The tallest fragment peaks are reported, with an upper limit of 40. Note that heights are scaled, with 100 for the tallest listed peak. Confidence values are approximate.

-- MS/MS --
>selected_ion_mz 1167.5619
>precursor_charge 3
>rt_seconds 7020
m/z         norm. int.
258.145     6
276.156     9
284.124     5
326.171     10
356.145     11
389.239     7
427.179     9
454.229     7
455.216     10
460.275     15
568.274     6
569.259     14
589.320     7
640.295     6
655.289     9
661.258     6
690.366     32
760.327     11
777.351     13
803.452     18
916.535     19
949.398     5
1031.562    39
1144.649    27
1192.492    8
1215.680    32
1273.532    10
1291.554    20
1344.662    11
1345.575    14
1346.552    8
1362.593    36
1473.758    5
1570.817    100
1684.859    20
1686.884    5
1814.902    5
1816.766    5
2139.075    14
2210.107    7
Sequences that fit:
1. YGQSAGNVGDEGGVAPDIQNPEEALDLITEAIEK picked at isotope +1: moderate
2. YGQSAGNVGDEGGVAPDIQ(+0.98)NPEEALDLITEAIEK: very weak
3. YGQSAGNVGDEGGVAPDIQN(+0.98)PEEALDLITEAIEK: very weak
Species: Sordaria macrospora
Measured neutral mass: 3499.664 Da (M+1 peak)
Peak annotations, taking the likeliest candidate: 1570.817 -> y(14)+; 1031.562 -> y(9)+; 1362.593 -> b(15)+; 690.366 -> y(6)+; 1215.680 -> y(11)+; 1144.649 -> y(10)+; 1291.554 -> b(14)+; 1684.859 -> y(15)+; 916.535 -> y(8)+; 803.452 -> y(7)+; 460.275 -> y(4)+; 1345.575 -> b(15)-NH3+; 777.351 -> b(8)+; 760.327 -> b(8)-NH3+; 356.145 -> int(PEE); 1273.532 -> b(14)-H2O+; 326.171 -> int(PDI); 655.289 -> int(PEEALD); 276.156 -> y(2)+; 427.179 -> int(PEEA); 1192.492 -> b(13)+; 589.320 -> y(5)+; 389.239 -> y(3)+; 454.229 -> int(PDIQ); 258.145 -> y(2)-H2O+; 661.258 -> b(7)-NH3+; 568.274 -> int(PDIQN); 1473.758 -> y(13)+; 949.398 -> b(10)+; 284.124 -> int(APD)

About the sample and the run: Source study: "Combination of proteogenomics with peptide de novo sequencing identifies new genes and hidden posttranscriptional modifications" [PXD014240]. Taxon: Sordaria macrospora. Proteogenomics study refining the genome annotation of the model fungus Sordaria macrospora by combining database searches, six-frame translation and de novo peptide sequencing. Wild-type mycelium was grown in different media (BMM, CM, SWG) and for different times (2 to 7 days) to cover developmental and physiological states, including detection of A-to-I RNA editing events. Sample conditions: strain: R19027 (wild type); genotype: wild type; genome: PRJNA391581; material: mycelium; time: 7 days; medium: BMM liquid medium; method: trypsin digestion, pH 8. The proteins underwent trypsin digestion.